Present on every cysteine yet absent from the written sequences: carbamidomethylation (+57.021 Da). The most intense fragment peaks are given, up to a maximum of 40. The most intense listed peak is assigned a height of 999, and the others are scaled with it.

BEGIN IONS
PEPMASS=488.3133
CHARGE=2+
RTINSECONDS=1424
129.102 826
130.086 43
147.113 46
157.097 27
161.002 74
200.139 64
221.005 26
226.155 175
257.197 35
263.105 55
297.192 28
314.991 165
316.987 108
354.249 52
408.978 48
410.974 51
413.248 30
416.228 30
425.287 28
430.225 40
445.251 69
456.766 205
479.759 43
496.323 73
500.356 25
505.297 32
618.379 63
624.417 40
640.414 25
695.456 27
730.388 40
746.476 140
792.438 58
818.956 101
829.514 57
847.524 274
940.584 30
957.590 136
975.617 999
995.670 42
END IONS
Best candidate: KTKLLGSTK
Estimated probability: 99%
Formula: C43H82N12O13
Mass error: -0.4 ppm
Share of listed intensity explained: 56%
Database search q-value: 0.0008
From protein: Caskin-2 (CASKIN2, Q8WXE0)
Protein positions: 30-38
Organism: Homo sapiens
Observed mass: 974.612 Da
Ion assignments: [(129.102, "y(1)-H2O"), (130.086, "y(1)-NH3"), (147.113, "y(1)"), (505.297, "y(5)"), (618.379, "y(6)"), (746.476, "y(7)"), (829.514, "b(8)"), (847.524, "y(8)"), (975.617, "parent")]

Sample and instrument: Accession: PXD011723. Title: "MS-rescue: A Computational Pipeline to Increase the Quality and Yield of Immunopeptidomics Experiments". The sample was prepared from Homo sapiens. Which protease was used? None; the peptides were measured undigested. Note that the instrument was Orbitrap Fusion Lumos.